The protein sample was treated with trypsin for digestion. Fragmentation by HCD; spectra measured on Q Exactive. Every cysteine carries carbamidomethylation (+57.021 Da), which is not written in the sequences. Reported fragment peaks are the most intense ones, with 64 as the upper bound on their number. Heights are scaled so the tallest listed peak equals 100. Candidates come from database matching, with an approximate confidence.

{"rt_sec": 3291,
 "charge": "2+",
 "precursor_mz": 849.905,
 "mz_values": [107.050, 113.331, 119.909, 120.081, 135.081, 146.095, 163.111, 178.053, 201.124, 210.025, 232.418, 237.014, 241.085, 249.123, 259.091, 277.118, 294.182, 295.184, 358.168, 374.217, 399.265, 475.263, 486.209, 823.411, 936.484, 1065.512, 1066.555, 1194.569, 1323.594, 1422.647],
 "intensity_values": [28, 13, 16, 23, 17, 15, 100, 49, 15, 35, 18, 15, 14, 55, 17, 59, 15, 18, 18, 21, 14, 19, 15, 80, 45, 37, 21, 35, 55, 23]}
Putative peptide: EFVEEEISNFTAAGR
Assignment confidence: 99%
Formula: C74H111N19O27
Monoisotopic mass: 1697.7897 Da
Observed mass: 1697.795 Da
Fragment ions:
m/z 120.081: Imm-F
m/z 201.124: IS internal
m/z 249.123: a2
m/z 259.091: EE internal
m/z 277.118: b2
m/z 374.217: y4
m/z 475.263: y5
m/z 823.411: y8
m/z 936.484: y9
m/z 1065.512: y10
m/z 1194.569: y11
m/z 1323.594: y12